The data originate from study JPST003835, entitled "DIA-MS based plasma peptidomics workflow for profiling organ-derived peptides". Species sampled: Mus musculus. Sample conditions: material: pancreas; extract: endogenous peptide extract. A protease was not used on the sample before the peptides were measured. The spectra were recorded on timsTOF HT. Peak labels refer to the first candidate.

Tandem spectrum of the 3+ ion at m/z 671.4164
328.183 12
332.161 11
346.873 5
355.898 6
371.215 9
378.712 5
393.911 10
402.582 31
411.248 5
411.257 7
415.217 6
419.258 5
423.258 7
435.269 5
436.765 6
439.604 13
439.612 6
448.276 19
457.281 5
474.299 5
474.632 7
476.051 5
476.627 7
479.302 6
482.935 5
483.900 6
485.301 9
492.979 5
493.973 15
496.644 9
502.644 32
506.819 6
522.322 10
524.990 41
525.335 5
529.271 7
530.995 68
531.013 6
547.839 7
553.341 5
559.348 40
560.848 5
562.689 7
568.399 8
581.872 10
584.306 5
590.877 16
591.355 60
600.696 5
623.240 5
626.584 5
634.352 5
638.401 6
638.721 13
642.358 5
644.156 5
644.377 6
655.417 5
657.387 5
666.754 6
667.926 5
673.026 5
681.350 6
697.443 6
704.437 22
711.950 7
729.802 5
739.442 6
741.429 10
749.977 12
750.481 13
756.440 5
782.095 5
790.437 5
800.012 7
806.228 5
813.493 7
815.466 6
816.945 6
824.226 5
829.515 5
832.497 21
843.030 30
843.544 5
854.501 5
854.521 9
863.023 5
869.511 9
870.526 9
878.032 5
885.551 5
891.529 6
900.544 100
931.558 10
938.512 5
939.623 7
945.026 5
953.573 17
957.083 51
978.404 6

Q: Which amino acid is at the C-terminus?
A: K = lysine.

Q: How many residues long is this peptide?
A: Residues: 18.

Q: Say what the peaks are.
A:
- 423.258: y(3) +YLK
- 591.355: y(5) +PA
- 704.437: y(6) +L
- 832.497: y(7) +Q
- 931.558: y(8) +V
- 749.977: y(13) 2+
- 843.030: y(15) 2+ +SV
- 900.544: y(16) 2+ +D
- 600.696: y(16) 3+
- 957.083: y(17) 2+ +L
- 328.183: b(3) +VLD
- 415.217: b(4) +S
- 741.429: b(7) +VAR
- 371.215: b(7) 2+
- 854.501: b(8) +I
- 953.573: b(9) +V
- 590.877: b(11) 2+ +KV
- 815.466: y(7)-NH3
- 891.529: y(16)-H2O 2+
- 581.872: b(11)-H2O 2+
- 332.161: internal-PAY
- 750.481: y(13) 2+ 13C

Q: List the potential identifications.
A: VLDSVARIVKVQLPAYLK - 0.99